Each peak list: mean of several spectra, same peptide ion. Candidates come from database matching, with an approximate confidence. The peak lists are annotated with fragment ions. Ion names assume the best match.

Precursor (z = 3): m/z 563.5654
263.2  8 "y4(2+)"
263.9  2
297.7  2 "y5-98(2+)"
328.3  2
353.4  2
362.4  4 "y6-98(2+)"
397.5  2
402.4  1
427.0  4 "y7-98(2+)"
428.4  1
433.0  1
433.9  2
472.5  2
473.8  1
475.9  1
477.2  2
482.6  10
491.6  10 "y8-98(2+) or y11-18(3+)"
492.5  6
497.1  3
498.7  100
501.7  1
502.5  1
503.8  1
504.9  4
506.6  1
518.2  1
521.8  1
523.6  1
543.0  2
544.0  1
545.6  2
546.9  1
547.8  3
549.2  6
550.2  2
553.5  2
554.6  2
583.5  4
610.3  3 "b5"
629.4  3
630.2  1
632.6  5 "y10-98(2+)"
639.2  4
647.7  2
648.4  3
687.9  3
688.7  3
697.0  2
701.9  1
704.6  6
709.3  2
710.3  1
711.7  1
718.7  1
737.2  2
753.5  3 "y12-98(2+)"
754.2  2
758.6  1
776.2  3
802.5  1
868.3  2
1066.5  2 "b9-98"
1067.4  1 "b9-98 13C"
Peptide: [Dimethyl]-GIES[Phospho]DEEES[Phospho]PPRK[Dimethyl]
Match confidence: 0.99
Alternatives: none found
Elemental formula: C64H107N17O32P2; Taxon: Arabidopsis thaliana; Residues whose order the peaks leave open: G1-D5, E6-S9, P10-K13

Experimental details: Material from Arabidopsis thaliana was analysed. The fragments were produced by CID. Fragment masses are of low resolution, good to about 0.5 m/z.